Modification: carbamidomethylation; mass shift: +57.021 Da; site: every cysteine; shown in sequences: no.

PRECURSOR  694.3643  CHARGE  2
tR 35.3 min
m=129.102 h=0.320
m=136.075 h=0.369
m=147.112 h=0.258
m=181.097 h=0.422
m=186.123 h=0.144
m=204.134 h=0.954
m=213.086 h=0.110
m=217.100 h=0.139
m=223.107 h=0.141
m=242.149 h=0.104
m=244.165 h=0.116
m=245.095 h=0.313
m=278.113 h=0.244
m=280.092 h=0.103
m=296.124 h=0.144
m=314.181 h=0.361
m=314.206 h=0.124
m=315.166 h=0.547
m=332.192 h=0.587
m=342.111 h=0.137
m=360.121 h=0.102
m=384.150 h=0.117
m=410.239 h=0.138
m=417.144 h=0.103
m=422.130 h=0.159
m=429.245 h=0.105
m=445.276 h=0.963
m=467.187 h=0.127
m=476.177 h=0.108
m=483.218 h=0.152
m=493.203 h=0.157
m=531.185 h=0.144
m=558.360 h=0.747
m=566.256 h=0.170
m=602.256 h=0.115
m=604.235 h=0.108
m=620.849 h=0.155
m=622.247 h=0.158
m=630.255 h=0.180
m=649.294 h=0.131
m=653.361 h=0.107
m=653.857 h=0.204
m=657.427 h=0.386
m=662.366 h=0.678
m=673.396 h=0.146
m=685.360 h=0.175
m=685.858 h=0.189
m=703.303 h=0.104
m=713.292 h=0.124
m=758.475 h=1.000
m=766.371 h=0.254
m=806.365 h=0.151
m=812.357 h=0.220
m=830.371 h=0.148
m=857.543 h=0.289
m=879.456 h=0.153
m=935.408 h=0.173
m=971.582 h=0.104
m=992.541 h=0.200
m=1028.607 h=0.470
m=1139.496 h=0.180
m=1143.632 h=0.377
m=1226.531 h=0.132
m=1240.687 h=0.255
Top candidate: M[Oxidation]PDGNVTVILQGK (secure)
Mods: oxidation on M1
Mass error: -2.6 ppm
Share of listed intensity explained: 80%
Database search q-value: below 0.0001
Species: Flavobacterium johnsoniae
Peaks accounted for: y1 147.112; y2 204.134; y3 332.192; y4 445.276; y5 558.360; y6 657.427; y7 758.475; y8 857.543; y9 971.582; y10 1028.607; y11 1143.632; y12 1240.687; y12^2+ 620.849; b2 245.095; b3 360.121; b4 417.144; b5 531.185; b6 630.255; b8 830.371; y1-H2O 129.102; y2-H2O 186.123; y3-H2O 314.181; y3-NH3 315.166; b2-CH4SO 181.097; b3-CH4SO 296.124; b3-H2O 342.111; b5-CH4SO 467.187; b6-CH4SO 566.256; b7-H2O 713.292; b8-CH4SO 766.371; b8-H2O 812.357; b9-CH4SO 879.456; b10-CH4SO 992.541; a2 217.100; a6 602.256; precursor-CH4SO^2+ 662.366; precursor-H2O^2+ 685.360; precursor-NH3^2+ 685.858; int. PD 213.086; int. LQ 242.149; int. TVI 314.206; int. PDGN 384.150; int. PDGNV 483.218
Likely interfering peptide: YSGFEFDDNAPK/2 at m/z 695.30, with y2 244.165; y4 429.245; y7 806.365; y8 935.408; y10 1139.496; y11 1226.531

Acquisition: The sample comes from Flavobacterium johnsoniae UW101. Conditions of this sample: strain: UW101; extract: SDS-PAGE gel bands, trypsin digest. Protease: trypsin. Run on Orbitrap Fusion Lumos.